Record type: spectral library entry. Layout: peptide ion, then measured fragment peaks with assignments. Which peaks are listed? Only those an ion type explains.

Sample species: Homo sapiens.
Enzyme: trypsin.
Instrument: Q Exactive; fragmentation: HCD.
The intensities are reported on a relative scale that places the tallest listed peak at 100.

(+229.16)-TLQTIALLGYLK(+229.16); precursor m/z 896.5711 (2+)
230.170 / 100 [cleaved tag], 303.223 / 7 [a1], 331.217 / 46 [b1], 376.276 / 56 [y1], 416.306 / 9 [a2],
444.302 / 29 [b2], 489.359 / 22 [y2], 572.360 / 45 [b3], 645.413 / 7 [a4], 652.425 / 7 [y3],
673.408 / 37 [b4], 709.446 / 38 [y4], 786.492 / 33 [b5], 822.526 / 36 [y5], 857.531 / 41 [b6],
935.612 / 11 [y6], 970.612 / 24 [b7], 1006.653 / 25 [y7], 1083.693 / 10 [b8], 1348.828 / 9 [y10]
Match confidence: 99%

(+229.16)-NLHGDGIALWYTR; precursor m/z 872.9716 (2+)
136.076 / 6 [imm(Y)], 159.092 / 15 [imm(W)], 175.119 / 39 [y1], 230.170 / 68 [cleaved tag], 259.140 / 9 [y2-NH3],
300.172 / 5 [int LW], 316.218 / 24 [a1], 344.213 / 94 [b1], 412.216 / 22 [b6^2+], 422.203 / 6 [y3-NH3],
429.301 / 32 [a2], 439.229 / 7 [y3], 457.298 / 45 [b2], 468.759 / 18 [b7^2+], 481.270 / 4 [y8-H2O^2+],
504.278 / 50 [b8^2+], 560.819 / 18 [b9^2+], 566.361 / 16 [a3], 594.355 / 19 [b3], 625.310 / 15 [y4],
644.822 / 5 [y11^2+], 651.376 / 7 [b4], 738.394 / 5 [y5], 766.403 / 18 [b5], 809.430 / 19 [y6],
823.425 / 16 [b6], 908.519 / 6 [a7], 936.508 / 9 [b7], 979.535 / 100 [y8], 1007.546 / 26 [b8],
1120.628 / 7 [b9], 1151.584 / 47 [y10], 1288.644 / 26 [y11], 1401.718 / 18 [y12]
Match confidence: 99%

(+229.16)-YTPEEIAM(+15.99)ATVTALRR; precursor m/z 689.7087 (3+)
136.076 / 27 [imm(Y)], 175.119 / 49 [y1], 201.124 / 10 [int TV], 227.103 / 9 [int PE], 230.170 / 66 [cleaved tag],
356.145 / 12 [int PEE], 358.231 / 13 [y6^2+], 365.239 / 12 [a1], 393.234 / 21 [b1], 408.758 / 7 [y7^2+],
444.274 / 7 [y8^2+], 469.232 / 12 [int PEEI], 494.282 / 43 [b2], 498.315 / 7 [y4-NH3], 599.363 / 15 [y5-NH3],
616.389 / 9 [y5], 668.376 / 81 [parent-CH4SO^3+], 698.433 / 7 [y6-NH3], 715.458 / 7 [y6], 720.377 / 37 [b4],
799.482 / 9 [y7-NH3], 821.423 / 12 [a5], 849.420 / 100 [b5], 870.516 / 10 [y8-NH3], 887.544 / 6 [y8],
934.505 / 7 [a6], 962.505 / 15 [b6], 970.583 / 9 [y9-CH4SO], 1033.540 / 15 [b7], 1041.615 / 6 [y10-CH4SO]
Match confidence: 99%

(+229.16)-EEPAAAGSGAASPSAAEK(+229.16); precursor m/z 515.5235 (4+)
157.097 / 10 [int SP-CO], 167.081 / 15 [int SP-H2O], 185.092 / 10 [int SP], 200.103 / 5 [int AAG], 230.170 / 53 [cleaved tag],
238.118 / 5 [int ASP-H2O], 256.128 / 5 [int ASP], 359.213 / 18 [b1], 376.276 / 86 [y1], 416.242 / 5 [y6^2+],
460.259 / 11 [a2], 487.309 / 12 [y2-H2O], 488.256 / 92 [b2], 505.319 / 81 [y2], 576.356 / 65 [y3],
585.308 / 16 [b3], 628.350 / 21 [a4], 647.391 / 17 [y4], 656.345 / 100 [b4], 699.385 / 16 [a5],
727.383 / 82 [b5], 734.424 / 28 [y5], 798.418 / 21 [b6], 813.472 / 5 [y6-H2O], 831.479 / 21 [y6],
855.439 / 5 [b7]
Match confidence: 99%

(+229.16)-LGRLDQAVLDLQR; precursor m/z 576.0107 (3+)
158.093 / 9 [y1-NH3], 175.119 / 50 [y1], 201.124 / 7 [int LD-CO], 229.118 / 10 [int LD], 230.170 / 25 [cleaved tag],
242.150 / 6 [int LQ], 278.692 / 18 [b3^2+], 286.151 / 13 [y2-NH3], 343.254 / 8 [b1], 384.235 / 4 [b5-NH3^2+],
392.748 / 100 [b5^2+], 399.235 / 5 [y3-NH3], 400.276 / 5 [b2], 416.262 / 76 [y3], 448.264 / 6 [b6-NH3^2+],
456.777 / 17 [b6^2+], 492.296 / 27 [b7^2+], 531.289 / 16 [y4], 539.351 / 22 [b3-NH3], 541.830 / 33 [b8^2+],
598.372 / 12 [b9^2+], 644.374 / 27 [y5], 652.435 / 13 [b4-NH3], 655.885 / 80 [b10^2+], 743.442 / 17 [y6],
767.462 / 20 [b5-NH3], 814.479 / 17 [y7], 895.521 / 9 [b6-NH3], 924.531 / 6 [y8-H2O], 925.513 / 15 [y8-NH3],
942.537 / 24 [y8], 966.553 / 7 [b7-NH3], 1057.564 / 4 [y9], 1170.643 / 5 [y10], 1310.767 / 6 [b10]
Match confidence: 99%